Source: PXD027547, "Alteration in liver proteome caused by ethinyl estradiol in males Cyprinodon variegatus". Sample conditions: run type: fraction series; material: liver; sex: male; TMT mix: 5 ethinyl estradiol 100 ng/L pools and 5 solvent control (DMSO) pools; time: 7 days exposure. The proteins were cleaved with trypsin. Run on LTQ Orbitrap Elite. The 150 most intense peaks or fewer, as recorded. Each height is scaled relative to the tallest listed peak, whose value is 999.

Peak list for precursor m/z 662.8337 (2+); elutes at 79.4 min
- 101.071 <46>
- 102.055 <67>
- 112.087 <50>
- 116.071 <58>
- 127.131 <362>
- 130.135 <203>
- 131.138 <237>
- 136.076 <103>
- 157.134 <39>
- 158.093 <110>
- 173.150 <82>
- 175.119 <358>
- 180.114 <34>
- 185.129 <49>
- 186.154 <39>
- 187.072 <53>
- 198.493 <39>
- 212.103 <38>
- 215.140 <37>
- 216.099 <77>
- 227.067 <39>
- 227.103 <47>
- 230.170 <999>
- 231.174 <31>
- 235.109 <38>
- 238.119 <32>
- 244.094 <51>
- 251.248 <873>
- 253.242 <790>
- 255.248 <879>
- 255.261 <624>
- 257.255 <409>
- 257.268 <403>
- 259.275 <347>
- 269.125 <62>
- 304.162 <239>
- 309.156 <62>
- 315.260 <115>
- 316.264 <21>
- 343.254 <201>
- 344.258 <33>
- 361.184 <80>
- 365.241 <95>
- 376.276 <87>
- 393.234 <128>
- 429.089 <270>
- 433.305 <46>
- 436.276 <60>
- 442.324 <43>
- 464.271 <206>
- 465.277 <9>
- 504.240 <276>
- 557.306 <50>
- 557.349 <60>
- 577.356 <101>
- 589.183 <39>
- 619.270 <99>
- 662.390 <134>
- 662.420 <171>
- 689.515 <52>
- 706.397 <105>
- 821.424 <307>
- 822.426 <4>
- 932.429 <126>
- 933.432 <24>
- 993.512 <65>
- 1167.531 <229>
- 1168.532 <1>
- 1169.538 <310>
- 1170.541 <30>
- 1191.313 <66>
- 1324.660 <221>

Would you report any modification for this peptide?
Yes, the peptide carries a TMT 6/10/11-plex tag on the N-terminus.

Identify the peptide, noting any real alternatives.
1) (+229.16)-YALEDAEER, 0.99

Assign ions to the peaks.
230.170 tag ion; 127.131 reporter ion; 175.119 y1; 821.424 b5; 504.240 y4; 304.162 y2; 131.138 reporter ion; 1324.660 precursor; 464.271 b2; 130.135 reporter ion; 393.234 b1; 932.429 y8; 158.093 y1-NH3; 706.397 b4; 136.076 Y immonium; 577.356 b3; 619.270 y5; 365.241 a1; 102.055 E immonium; 436.276 a2; 112.087 R-NH3 immonium; 231.174 tag ion isotope; 933.432 y8 isotope; 465.277 b2 isotope; 822.426 b5 isotope

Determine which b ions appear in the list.
b1, b2, b3, b4 and b5.

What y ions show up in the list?
y1, y2, y4, y5 and y8.

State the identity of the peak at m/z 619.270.
Ion y5 is the peak at m/z 619.270: the last 5 residues (DAEER), charge 1+.